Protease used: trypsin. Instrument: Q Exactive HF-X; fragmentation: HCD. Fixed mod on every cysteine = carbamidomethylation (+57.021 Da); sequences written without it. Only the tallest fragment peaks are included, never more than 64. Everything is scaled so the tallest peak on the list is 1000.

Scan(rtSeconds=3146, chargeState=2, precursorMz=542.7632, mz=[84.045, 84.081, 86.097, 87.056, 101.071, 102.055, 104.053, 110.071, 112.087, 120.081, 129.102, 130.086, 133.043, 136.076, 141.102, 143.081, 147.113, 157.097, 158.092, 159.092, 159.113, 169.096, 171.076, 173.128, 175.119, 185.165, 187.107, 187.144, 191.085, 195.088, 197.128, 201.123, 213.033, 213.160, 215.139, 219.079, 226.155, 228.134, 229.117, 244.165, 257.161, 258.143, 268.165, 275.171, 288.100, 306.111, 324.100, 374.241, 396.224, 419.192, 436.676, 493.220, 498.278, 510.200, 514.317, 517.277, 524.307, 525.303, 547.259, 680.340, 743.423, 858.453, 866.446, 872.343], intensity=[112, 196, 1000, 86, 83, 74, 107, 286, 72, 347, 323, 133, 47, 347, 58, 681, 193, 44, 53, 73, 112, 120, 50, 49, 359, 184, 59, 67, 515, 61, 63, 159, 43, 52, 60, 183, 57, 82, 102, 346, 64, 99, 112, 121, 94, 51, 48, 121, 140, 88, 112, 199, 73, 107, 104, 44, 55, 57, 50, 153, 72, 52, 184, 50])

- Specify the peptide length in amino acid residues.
  Length: 9 residues.

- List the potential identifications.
  SMSVYCIPK - very high

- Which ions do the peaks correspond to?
  84.081 = imm K-NH3; 86.097 = imm L/I; 104.053 = imm M; 129.102 = y1-H2O; 130.086 = y1-NH3; 133.043 = imm C(cam); 136.076 = imm Y; 147.113 = y1; 191.085 = a2; 219.079 = b2; 226.155 = y2-H2O; 244.165 = y2; 288.100 = b3-H2O; 306.111 = b3; 510.200 = internal-SVYC; 517.277 = y4; 680.340 = y5; 866.446 = y7

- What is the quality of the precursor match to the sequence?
  theoretical_mz=542.7619; error=+2.4 ppm.

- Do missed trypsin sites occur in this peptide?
  No.

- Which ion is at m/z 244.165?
  Peak m/z 244.165 -> y2: the last 2 residues (PK), charge 1+.

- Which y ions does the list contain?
  y1, y2, y4, y5 and y7.